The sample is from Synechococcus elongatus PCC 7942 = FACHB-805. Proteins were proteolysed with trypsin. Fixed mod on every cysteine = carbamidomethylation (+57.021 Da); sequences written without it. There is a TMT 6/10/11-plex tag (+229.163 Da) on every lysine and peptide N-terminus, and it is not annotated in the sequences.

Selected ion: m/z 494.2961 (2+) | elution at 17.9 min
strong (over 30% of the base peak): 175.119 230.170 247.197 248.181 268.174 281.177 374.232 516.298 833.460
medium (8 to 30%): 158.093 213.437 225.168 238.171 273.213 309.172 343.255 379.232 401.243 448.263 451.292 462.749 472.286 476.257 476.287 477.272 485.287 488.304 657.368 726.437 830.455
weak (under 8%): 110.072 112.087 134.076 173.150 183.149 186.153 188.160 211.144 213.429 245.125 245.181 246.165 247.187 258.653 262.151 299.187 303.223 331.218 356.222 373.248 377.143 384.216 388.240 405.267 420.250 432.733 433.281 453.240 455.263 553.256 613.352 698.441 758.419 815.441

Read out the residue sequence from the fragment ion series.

The precursor ion at m/z 494.2961 carries charge 2+, so its neutral mass is 986.578 Da.

y fragments, read from the C-terminus, starting with one water and one proton (19.018):
y1 175.119: +156.101 = R
y2 262.151: +87.032 = S
y4 472.286: +210.135 = maybe L/I + P; order not shown
y6 657.368: +185.082 = maybe A + N, or G + Q; order not shown
Going from the last y ion to the whole peptide (MH+): 330.22 = T with the terminal +229.16

Take a proton (1.007) as the start and read the b series from the N-terminus:
b1 331.218: +330.211 = T with the terminal +229.16
b2 388.240: +57.022 = G
b3 516.298: +128.058 = Q
b4 613.352: +97.054 = P
b5 726.437: +113.085 = L/I
Last b -> MH+ - H2O (whole peptide): 243.14 = maybe R + S; order not shown

The assignment is TGQPLSR, and calculation gives its mass as 986.571 Da. The ladders do not distinguish L from I.

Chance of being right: 99%
Explained peaks:
- 175.119: y1
- 262.151: y2
- 472.286: y4
- 657.368: y6
- 331.218: b1
- 388.240: b2
- 516.298: b3
- 613.352: b4
- 726.437: b5
- 158.093: y1-NH3
- 245.125: y2-NH3
- 455.263: y4-NH3
- 303.223: a1
- 488.304: a3
- 698.441: a5
- 485.287: p-H2O^2
- 112.087: R-NH3 immonium
- 230.170: intact tag